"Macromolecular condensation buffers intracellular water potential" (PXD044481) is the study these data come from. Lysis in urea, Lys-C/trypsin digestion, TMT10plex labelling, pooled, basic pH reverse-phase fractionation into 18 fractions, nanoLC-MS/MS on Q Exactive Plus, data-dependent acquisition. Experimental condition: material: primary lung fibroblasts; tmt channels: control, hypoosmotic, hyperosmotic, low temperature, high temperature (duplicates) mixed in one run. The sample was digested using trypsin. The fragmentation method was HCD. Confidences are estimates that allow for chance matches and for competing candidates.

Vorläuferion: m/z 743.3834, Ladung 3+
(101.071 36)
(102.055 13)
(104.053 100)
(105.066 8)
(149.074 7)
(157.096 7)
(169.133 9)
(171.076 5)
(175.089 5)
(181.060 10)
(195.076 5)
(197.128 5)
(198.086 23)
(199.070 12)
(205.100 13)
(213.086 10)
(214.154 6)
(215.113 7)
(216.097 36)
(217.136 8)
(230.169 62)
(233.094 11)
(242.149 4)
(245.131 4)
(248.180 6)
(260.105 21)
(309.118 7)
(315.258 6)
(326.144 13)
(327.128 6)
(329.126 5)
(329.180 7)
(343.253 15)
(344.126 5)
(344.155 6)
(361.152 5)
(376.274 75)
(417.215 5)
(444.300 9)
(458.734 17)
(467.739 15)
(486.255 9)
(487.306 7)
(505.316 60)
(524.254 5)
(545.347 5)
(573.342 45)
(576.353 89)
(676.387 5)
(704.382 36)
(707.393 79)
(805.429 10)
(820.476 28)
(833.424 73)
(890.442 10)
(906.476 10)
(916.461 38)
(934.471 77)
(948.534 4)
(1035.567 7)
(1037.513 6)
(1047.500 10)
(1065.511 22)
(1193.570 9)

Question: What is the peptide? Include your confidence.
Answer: [TMT6plex]-LTEMETMQSQLMAEK[TMT6plex] (prob. 99%)

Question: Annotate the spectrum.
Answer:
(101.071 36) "Imm-Q"
(102.055 13) "Imm-E"
(104.053 100) "Imm-M"
(105.066 8) "?"
(149.074 7) "?"
(157.096 7) "?"
(169.133 9) "?"
(171.076 5) "?"
(175.089 5) "?"
(181.060 10) "?"
(195.076 5) "?"
(197.128 5) "?"
(198.086 23) "internal QS-18"
(199.070 12) "?"
(205.100 13) "internal TM-28"
(213.086 10) "?"
(214.154 6) "internal QL-28"
(215.113 7) "?"
(216.097 36) "internal QS"
(217.136 8) "internal LM-28"
(230.169 62) "whole tag"
(233.094 11) "internal TM"
(242.149 4) "internal QL"
(245.131 4) "internal LM"
(248.180 6) "?"
(260.105 21) "internal MQ"
(309.118 7) "?"
(315.258 6) "a1"
(326.144 13) "internal QSQ-18"
(327.128 6) "?"
(329.126 5) "?"
(329.180 7) "internal SQL"
(343.253 15) "b1"
(344.126 5) "?"
(344.155 6) "internal QSQ"
(361.152 5) "internal TMQ"
(376.274 75) "y1"
(417.215 5) "?"
(444.300 9) "b2"
(458.734 17) "?"
(467.739 15) "?"
(486.255 9) "?"
(487.306 7) "y2-18"
(505.316 60) "y2"
(524.254 5) "?"
(545.347 5) "a3"
(573.342 45) "b3"
(576.353 89) "y3"
(676.387 5) "a4"
(704.382 36) "b4"
(707.393 79) "y4"
(805.429 10) "a5"
(820.476 28) "y5"
(833.424 73) "b5"
(890.442 10) "?"
(906.476 10) "a6"
(916.461 38) "b6-18"
(934.471 77) "b6"
(948.534 4) "y6"
(1035.567 7) "y7"
(1037.513 6) "a7"
(1047.500 10) "b7-18"
(1065.511 22) "b7"
(1193.570 9) "b8"

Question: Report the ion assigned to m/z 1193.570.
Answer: That peak, m/z 1193.570, is b8: the first 8 residues (LTEMETMQ), charge 1+.

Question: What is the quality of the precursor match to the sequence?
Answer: The m/z should be 743.3841 in theory, so the error is -0.9 ppm.

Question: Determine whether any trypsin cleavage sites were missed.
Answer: No missed cleavages.

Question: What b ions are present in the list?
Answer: b1, b2, b3, b4, b5, b6, b7 and b8.